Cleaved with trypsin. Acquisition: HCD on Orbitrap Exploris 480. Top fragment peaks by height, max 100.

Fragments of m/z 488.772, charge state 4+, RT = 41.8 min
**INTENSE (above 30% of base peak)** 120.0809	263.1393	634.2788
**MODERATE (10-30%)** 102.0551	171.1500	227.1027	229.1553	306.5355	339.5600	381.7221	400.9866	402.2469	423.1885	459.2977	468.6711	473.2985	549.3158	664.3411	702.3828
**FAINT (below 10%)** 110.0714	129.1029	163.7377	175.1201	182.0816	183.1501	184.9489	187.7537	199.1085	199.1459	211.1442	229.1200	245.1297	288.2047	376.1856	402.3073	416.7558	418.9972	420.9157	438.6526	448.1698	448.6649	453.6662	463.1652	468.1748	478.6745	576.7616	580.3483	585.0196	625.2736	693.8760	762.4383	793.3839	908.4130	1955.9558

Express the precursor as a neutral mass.
Taking the proton mass 1.00728 off the m/z and then multiplying by 4 gives 1951.059 Da.

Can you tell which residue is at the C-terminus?
R (arginine).

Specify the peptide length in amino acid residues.
Residues: 16.

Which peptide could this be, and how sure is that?
HKVEKLPIVDEDFNLR
P(correct): 99%
Alternative assignments: none found

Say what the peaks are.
[(102.06, "imm. E"), (110.07, "imm. H"), (120.08, "imm. F"), (175.12, "y1"), (288.20, "y2"), (402.25, "y3"), (416.76, "b7(2+)"), (473.30, "b8(2+)"), (549.32, "y4"), (580.35, "b10(2+)"), (664.34, "y5"), (693.88, "b12-17(2+)"), (702.38, "b12(2+)"), (793.38, "y6"), (908.41, "y7")]

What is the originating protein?
Inosine-5'-monophosphate dehydrogenase (guaB, A0A1M6CIL3, Desulfofundulus thermosubterraneus), residues 179 to 194.

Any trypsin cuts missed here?
The count is 2, after K2 and K5.